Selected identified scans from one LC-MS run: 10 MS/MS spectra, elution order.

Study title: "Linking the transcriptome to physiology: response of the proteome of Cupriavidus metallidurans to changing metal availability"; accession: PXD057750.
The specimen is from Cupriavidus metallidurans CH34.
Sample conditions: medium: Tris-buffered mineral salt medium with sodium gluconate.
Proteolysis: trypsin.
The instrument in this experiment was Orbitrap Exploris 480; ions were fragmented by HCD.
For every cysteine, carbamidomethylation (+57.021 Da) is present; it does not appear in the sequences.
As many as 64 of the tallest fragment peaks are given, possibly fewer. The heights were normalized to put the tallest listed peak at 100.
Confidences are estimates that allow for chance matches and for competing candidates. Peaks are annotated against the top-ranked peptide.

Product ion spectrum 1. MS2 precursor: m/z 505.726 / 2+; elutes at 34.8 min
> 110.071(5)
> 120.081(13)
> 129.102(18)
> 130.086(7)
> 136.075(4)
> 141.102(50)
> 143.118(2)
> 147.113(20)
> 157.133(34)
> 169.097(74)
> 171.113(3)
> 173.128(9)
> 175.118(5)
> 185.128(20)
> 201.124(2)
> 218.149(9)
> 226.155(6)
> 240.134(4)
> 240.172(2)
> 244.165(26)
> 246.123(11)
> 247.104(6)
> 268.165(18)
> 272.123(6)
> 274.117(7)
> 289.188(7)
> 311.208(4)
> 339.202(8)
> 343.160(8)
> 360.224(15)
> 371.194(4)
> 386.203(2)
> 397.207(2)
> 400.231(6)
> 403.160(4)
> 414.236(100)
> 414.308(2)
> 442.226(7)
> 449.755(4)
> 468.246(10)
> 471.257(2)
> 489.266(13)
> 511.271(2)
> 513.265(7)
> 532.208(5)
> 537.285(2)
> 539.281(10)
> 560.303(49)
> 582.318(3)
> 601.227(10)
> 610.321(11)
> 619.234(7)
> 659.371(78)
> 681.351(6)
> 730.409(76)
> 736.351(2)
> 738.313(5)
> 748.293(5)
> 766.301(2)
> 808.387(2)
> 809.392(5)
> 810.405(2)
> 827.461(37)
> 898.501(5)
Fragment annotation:
- 147.11: y1 +K
- 244.17: y2 +P
- 736.35: y6
- 129.10: y1-H2O
- 130.09: y1-NH3
- 226.16: y2-H2O
- 247.10: a2
- 120.08: Imm-F
- 136.08: Imm-Y
Possible peptides:
1. (-17.03)-QYEESFPK | fairly high
Monoisotopic mass: 1009.4393 Da
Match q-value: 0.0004
Source protein: 5-methyltetrahydropteroyltriglutamate-homocysteine methyltransferase (metE, Q1LD42)
Taxon: Cupriavidus metallidurans
Likely co-fragmented peptide: IAPAVAEAAAK [z=2] - b2 185.13, y2 218.15, y3 289.19, y4 360.22, y5 489.27, y6 560.30, y7 659.37, y8 730.41, y9 827.46, y10 898.50

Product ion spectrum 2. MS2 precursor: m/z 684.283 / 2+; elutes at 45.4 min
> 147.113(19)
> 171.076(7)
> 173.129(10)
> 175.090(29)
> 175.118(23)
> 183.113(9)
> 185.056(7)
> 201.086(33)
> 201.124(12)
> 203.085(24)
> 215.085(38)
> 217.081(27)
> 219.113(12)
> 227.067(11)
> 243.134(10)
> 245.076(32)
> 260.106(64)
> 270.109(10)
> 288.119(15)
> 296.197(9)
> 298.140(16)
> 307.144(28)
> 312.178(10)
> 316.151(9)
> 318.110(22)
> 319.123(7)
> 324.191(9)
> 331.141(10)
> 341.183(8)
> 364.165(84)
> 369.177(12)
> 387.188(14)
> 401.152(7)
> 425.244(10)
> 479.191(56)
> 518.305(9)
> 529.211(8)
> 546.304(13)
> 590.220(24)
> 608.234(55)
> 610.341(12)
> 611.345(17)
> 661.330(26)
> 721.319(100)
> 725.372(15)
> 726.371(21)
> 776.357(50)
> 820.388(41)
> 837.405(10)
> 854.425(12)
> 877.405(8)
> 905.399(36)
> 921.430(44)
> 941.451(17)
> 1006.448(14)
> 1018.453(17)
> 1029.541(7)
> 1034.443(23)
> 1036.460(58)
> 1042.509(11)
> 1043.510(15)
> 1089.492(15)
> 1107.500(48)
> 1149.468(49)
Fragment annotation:
- 546.30: b4
- 661.33: b5 +D
- 776.36: b6 +D
- 905.40: b7 +E
- 1034.44: b8 +E
- 1149.47: b9 +D
- 201.09: y2-H2O
- 518.31: a4
- 877.41: a7
- 1006.45: a8
Possible peptides:
1. REFLDDEEDEA | high
Monoisotopic mass: 1366.5525 Da
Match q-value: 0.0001
Source protein: Uncharacterized protein (Rmet_2240, Q1LL57)
Taxon: Cupriavidus metallidurans
Likely co-fragmented peptide: GAMADTVIEDGCK [z=2] - y1 147.11, b3 260.11, y2 307.14, b4 331.14, y3 364.17, y4 479.19, y5 608.23, y6 721.32, y7 820.39, y8 921.43, y9 1036.46, y10 1107.50

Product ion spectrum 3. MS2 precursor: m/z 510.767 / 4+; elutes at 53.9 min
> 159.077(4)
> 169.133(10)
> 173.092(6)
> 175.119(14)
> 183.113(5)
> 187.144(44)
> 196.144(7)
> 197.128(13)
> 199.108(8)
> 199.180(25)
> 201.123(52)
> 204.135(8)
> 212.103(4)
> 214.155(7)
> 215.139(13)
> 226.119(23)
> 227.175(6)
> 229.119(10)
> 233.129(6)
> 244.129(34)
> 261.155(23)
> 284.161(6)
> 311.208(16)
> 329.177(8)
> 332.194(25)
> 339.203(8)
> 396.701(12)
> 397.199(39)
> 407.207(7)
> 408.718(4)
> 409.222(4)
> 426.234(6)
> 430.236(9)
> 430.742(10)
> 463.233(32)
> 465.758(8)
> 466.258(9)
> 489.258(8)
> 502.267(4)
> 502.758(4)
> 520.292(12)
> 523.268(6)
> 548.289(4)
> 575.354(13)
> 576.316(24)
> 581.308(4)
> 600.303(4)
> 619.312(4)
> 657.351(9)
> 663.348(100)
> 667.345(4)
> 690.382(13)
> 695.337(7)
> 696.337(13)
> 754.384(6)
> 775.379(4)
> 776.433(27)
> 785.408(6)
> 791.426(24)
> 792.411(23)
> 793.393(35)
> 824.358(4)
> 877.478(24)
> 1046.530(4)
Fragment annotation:
- 175.12: y1 +R
- 407.21: y3 +MT
- 520.29: y4 +L
- 657.35: y5 +H
- 785.41: y6 +Q
- 523.27: y8++ +PY
- 600.30: y15+++
- 489.26: b9-H2O++
- 214.16: a2
Possible peptides:
1. QLSADRPVQPYQHLMTR | fairly high
Monoisotopic mass: 2039.0371 Da
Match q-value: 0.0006
Source protein: Methionine--tRNA ligase (metG, Q1LJN4)
Taxon: Cupriavidus metallidurans

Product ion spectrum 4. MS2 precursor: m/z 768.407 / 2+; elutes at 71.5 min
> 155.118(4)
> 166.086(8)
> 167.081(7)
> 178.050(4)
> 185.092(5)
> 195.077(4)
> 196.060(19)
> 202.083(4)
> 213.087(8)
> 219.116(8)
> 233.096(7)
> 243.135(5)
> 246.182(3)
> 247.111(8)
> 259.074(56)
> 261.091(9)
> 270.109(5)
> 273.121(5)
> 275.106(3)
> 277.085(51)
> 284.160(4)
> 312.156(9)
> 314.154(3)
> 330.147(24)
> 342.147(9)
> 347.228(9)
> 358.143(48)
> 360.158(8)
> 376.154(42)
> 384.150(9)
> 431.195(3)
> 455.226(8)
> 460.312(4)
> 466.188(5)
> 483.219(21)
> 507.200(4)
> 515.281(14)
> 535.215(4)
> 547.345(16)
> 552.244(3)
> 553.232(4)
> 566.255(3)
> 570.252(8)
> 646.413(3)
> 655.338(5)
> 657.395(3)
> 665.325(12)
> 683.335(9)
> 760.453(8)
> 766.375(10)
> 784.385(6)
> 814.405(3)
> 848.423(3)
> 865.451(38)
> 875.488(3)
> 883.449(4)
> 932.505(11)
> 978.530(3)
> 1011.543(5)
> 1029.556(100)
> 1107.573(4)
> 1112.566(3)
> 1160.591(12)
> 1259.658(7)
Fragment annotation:
- 978.53: y10
- 1107.57: y11 +E
- 243.14: b2 +LE
- 865.45: b8
- 848.42: y9-NH3
- 312.16: b3-H2O
Possible peptides:
1. LESVELPPPAAGEAR | fairly high
Monoisotopic mass: 1534.7991 Da
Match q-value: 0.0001
Source protein: Quinone oxidoreductase, NADPH-dependent (qor, Q1LRZ3)
Taxon: Cupriavidus metallidurans
Likely co-fragmented peptide: EM(+15.99)VMPGDNVSITVK [z=2] - y2 246.18, b2 277.09, y3 347.23, b3 376.15, y4 460.31, y5 547.35, y6 646.41, y7 760.45, y8 875.49, y9 932.51, y10 1029.56, y11 1160.59

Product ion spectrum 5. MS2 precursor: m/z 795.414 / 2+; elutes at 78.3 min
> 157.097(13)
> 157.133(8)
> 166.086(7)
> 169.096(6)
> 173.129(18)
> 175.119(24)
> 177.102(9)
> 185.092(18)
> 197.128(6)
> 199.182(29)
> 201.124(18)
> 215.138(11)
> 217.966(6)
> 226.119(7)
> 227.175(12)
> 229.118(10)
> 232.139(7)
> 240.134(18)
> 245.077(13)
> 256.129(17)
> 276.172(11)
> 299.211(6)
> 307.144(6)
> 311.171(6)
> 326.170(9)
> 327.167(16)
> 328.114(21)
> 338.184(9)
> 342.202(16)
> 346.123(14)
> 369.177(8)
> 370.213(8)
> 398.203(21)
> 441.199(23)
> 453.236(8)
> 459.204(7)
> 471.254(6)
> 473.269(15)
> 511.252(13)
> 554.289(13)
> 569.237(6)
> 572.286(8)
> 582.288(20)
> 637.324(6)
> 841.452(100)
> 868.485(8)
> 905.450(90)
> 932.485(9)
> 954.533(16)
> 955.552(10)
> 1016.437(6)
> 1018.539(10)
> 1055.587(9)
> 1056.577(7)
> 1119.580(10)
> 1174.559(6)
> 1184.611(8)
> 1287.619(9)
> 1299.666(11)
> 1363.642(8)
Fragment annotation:
- 175.12: y1 +R
- 905.45: y8
- 453.24: y8++
- 1018.54: y9 +L
- 1119.58: y10 +T
- 1363.64: y12 +DE
- 227.18: b2 +LL
- 342.20: b3 +D
- 471.25: b4 +E
- 572.29: b5 +T
- 841.45: y8-CH4SO
- 954.53: y9-CH4SO
- 1055.59: y10-CH4SO
- 554.29: b5-H2O
- 199.18: a2
- 328.11: int. DET-H2O
- 346.12: int. DET
Possible peptides:
1. LLDETLPSNTLM(+15.99)AR | fairly high
Monoisotopic mass: 1588.8131 Da
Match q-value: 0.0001
Source protein: Dienelactone hydrolase (Carboxymethylenebutenolidase) (Rmet_3321, Q1LI33)
Taxon: Cupriavidus metallidurans

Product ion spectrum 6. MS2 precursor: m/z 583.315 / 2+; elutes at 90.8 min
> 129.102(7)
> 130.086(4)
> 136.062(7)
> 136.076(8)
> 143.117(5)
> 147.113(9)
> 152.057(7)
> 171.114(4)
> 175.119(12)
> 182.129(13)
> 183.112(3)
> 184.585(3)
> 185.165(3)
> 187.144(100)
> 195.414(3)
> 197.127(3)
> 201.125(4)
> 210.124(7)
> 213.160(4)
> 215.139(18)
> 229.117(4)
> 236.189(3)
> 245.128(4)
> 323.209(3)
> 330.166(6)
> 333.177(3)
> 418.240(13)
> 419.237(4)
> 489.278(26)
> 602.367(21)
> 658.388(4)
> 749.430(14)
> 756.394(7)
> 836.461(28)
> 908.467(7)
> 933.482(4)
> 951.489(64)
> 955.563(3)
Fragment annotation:
- 175.12: y1 +R
- 418.24: y4 +GVS
- 489.28: y5 +A
- 602.37: y6 +L
- 749.43: y7 +F
- 836.46: y8 +S
- 951.49: y9 +D
- 215.14: b2 +TL
- 330.17: b3 +D
- 933.48: y9-H2O
- 197.13: b2-H2O
- 187.14: a2
- 201.13: int. LD-CO
- 229.12: int. LD
Possible peptides:
1. TLDSFLAGVSR | high
Monoisotopic mass: 1164.6139 Da
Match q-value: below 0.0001
Source protein: Glutamate dehydrogenase (gdhA, Q1LD03)
Taxon: Cupriavidus metallidurans

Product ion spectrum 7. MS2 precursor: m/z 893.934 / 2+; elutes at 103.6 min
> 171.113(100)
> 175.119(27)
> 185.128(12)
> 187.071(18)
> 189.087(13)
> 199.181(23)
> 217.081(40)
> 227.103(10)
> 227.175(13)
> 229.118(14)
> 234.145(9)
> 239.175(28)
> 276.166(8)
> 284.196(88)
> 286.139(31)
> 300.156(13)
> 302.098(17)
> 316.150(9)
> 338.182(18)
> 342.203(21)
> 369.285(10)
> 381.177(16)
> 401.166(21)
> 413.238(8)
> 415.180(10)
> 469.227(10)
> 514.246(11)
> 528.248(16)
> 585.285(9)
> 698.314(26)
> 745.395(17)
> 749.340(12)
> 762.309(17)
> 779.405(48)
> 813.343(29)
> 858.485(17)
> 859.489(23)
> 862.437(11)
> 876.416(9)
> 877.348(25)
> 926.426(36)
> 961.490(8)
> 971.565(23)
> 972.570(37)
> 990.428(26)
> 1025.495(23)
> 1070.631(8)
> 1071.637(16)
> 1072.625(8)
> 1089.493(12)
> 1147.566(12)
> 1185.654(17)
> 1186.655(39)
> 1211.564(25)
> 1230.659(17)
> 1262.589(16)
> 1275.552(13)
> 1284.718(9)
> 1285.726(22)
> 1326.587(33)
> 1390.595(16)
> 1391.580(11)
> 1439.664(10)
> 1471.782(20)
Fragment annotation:
- 234.15: y2 +SK
- 381.18: y3 +M(+15.99)
- 528.25: y4 +F
- 762.31: y6 +SM(+15.99)
- 877.35: y7 +D
- 990.43: y8 +I
- 1089.49: y9 +V
- 1275.55: y11 +GE
- 1390.60: y12 +D
- 171.11: b2 +VA
- 284.20: b3 +L
- 698.31: y6-CH4SO
- 813.34: y7-CH4SO
- 926.43: y8-CH4SO
- 1025.50: y9-CH4SO
- 1211.56: y11-CH4SO
- 1326.59: y12-CH4SO
- 1439.66: y13-CH4SO
- 286.14: int. LDG
- 302.10: int. DGE
- 316.15: int. IDS
- 342.20: int. LLD
- 401.17: int. DGEV
- 413.24: int. ALLD
- 415.18: int. LDGE
Possible peptides:
1. VALLDGEVIDSM(+15.99)FM(+15.99)SK | high
Monoisotopic mass: 1785.8529 Da
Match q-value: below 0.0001
Source protein: Isocitrate dehydrogenase [NADP] (icdA, Q1LGX5)
Taxon: Cupriavidus metallidurans

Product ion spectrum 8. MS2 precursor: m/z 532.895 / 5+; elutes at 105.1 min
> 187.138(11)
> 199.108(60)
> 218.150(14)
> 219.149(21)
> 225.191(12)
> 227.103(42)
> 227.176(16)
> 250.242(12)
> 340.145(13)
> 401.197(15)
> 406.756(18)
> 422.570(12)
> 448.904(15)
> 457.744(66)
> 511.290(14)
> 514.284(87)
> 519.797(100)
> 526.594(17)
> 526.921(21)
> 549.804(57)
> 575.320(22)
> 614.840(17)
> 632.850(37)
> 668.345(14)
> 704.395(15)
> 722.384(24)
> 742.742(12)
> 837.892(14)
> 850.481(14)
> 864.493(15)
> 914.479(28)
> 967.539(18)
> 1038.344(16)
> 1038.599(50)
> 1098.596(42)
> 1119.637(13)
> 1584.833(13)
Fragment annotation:
- 218.15: y2 +AK
- 406.76: y7++
- 1038.60: y9 +PE
- 519.80: y9++
- 632.85: y11++ +PE
- 401.20: b7++
- 914.48: b8 +I
- 457.74: b8++
- 514.28: b9++ +L
- 1098.60: b10 +A
- 549.80: b10++
- 511.29: y9-NH3++
- 575.32: y10-H2O++
- 850.48: b8-CH4SO
- 199.11: int. PE-CO
- 227.10: int. PE
- 227.18: int. II
- 722.38: int. PEPEIR
Possible peptides:
1. TM(+15.99)ADRPIILALANPEPEIRPEVAK | fairly high
Monoisotopic mass: 2659.4367 Da
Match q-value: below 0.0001
Source protein: NADP-dependent fused malic enzyme oxidoreductase phosphotransacetylase (maeB, Q1LQ12)
Taxon: Cupriavidus metallidurans

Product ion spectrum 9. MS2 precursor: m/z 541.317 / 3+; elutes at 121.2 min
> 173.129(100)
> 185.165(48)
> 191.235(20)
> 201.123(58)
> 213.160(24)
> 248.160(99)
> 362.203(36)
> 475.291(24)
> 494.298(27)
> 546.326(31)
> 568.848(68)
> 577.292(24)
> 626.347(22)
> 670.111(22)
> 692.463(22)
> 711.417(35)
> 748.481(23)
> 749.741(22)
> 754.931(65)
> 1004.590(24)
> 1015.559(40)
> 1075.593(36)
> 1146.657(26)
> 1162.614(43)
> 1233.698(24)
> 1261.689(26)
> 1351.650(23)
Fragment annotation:
- 248.16: y2 +TK
- 494.30: y4 +FV
- 568.85: y9++
- 711.42: y12++ +GLD
- 754.93: y13++ +S
- 201.12: b2 +LS
- 1015.56: b9
- 1233.70: y10-H2O
- 173.13: a2
Possible peptides:
1. LSGLDLRPYLFVTK | high
Monoisotopic mass: 1620.9239 Da
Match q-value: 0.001
Source protein: KAP P-loop (Rmet_1472, Q1LNC1)
Taxon: Cupriavidus metallidurans

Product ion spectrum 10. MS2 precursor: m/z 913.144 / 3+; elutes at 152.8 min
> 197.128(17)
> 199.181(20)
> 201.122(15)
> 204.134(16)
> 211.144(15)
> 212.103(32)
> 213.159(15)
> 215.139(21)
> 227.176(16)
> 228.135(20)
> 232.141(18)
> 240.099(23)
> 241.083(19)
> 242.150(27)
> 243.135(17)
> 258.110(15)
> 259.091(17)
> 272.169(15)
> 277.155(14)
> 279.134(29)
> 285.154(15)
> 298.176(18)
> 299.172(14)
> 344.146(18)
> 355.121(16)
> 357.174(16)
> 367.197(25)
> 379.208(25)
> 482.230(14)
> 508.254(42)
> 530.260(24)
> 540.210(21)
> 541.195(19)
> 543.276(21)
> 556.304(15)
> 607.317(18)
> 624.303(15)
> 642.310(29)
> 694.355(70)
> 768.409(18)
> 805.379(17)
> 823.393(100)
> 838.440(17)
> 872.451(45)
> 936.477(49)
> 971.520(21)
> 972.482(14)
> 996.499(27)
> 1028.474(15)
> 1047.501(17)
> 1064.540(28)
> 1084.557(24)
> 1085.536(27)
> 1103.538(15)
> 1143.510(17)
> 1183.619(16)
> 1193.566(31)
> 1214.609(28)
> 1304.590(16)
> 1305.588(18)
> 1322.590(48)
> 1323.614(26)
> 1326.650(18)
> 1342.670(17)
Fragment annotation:
- 204.13: y2 +GK
- 367.20: y3 +Y
- 530.26: y4 +Y
- 872.45: y8
- 971.52: y9 +V
- 1214.61: y12 +GDA
- 1342.67: y13 +Q
- 227.18: b2 +LI
- 1084.56: b11
- 1183.62: b12 +V
- 199.18: a2
Possible peptides:
1. LIANVEGAMNAVLVQGDAVGATLYYGK | fairly high
Monoisotopic mass: 2736.4157 Da
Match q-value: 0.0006
Source protein: Homoserine dehydrogenase (thrA, Q1LLY1)
Taxon: Cupriavidus metallidurans
Likely co-fragmented peptide: EQNADIQLDDYIEEQIESVEFGR [z=3] - y2 232.14, b2 258.11, y3 379.21, y4 508.25, y5 607.32, y6 694.36, y7 823.39, y8 936.48, y9 1064.54